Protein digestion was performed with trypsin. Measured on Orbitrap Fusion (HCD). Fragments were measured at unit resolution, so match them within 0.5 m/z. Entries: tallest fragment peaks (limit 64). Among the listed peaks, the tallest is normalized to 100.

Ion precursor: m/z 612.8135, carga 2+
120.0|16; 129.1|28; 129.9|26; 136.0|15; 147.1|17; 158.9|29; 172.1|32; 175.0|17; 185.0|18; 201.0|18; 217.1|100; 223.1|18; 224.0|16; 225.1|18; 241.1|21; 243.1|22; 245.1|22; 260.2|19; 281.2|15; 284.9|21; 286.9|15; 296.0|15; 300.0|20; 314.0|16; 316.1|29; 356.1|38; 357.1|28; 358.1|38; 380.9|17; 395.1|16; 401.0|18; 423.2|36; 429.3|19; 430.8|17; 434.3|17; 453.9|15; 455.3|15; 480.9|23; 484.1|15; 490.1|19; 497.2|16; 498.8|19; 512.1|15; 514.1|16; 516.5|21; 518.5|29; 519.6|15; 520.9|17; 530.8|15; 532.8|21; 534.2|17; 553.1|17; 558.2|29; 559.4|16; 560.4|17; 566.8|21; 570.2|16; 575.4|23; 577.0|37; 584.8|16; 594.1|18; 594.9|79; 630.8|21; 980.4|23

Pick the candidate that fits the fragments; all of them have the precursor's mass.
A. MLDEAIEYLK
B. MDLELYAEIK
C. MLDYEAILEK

A, peptide MLDEAIEYLK.

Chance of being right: 98%
Matched peaks: 129.1 -> y1-H2O | 136.0 -> imm Y | 147.1 -> y1 | 217.1 -> a2 | 245.1 -> b2 | 260.2 -> y2 | 423.2 -> y3 | 534.2 -> y4-H2O | 980.4 -> y8